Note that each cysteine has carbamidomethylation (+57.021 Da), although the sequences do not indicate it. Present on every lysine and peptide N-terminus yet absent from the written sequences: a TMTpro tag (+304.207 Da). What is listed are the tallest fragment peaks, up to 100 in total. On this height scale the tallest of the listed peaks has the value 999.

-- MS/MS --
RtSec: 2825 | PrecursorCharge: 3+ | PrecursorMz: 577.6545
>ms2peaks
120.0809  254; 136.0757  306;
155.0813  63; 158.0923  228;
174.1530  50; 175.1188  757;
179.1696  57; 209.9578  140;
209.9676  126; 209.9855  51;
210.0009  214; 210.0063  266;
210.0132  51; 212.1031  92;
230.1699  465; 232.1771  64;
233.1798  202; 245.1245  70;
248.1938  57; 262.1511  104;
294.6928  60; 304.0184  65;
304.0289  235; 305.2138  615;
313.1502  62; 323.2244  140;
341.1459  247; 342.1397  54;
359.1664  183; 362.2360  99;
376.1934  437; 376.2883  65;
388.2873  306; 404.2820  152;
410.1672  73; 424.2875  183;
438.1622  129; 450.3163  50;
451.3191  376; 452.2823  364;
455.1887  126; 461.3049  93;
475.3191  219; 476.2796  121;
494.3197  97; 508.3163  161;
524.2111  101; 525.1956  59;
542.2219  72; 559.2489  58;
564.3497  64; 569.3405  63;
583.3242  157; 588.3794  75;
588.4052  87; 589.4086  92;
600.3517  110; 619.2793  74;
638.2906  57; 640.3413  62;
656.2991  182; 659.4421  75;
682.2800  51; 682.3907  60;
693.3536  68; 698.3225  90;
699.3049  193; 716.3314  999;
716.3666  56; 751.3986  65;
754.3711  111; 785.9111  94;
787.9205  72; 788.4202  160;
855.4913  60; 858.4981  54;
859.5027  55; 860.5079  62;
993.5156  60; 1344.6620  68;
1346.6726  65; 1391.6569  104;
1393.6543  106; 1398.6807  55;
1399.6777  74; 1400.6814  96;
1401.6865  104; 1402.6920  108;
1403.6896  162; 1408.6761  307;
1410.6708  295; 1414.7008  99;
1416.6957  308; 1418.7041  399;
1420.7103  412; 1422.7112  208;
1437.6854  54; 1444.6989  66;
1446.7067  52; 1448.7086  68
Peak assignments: y(1) = 175.1188 | y(2) = 262.1511 | y(3) = 376.1934 | y(6) = 619.2793 | y(7) = 716.3314 | y(9)++ = 640.3413 | b(1) = 452.2823 | b(2) = 583.3242 | b(3)++ = 508.3163 | y(1)-NH3 = 158.0923 | y(2)-NH3 = 245.1245 | y(3)-NH3 = 359.1664 | y(7)-H2O = 698.3225 | y(7)-NH3 = 699.3049 | a(1) = 424.2875 | PGG internal = 212.1031 | PGGE internal = 341.1459 | PGGEN internal = 455.1887 | PGGENS internal = 542.2219 | imm(F) = 120.0809 | tag ion = 305.2138
First choice: FMKPGGENSR (prob. 99%)
Modifications: only the fixed ones
Molecular formula: C63[13C]14H125N17[15N]4O21S
Theoretical neutral mass: 1729.9431 Da
Backbone bonds with an ion: 7 of 9
Protein: Sterol carrier protein 2 (Scp2, P11915)
Position in protein: 24-33
Measured neutral mass: 1729.942 Da

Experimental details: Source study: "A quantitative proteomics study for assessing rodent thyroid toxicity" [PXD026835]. The biological material was derived from Rattus norvegicus. Conditions of this sample: strain: Wistar (RjHan:WI), male; material: liver; fraction: 2. The sample was digested using trypsin. Note that the data were acquired on Q Exactive HF with HCD fragmentation.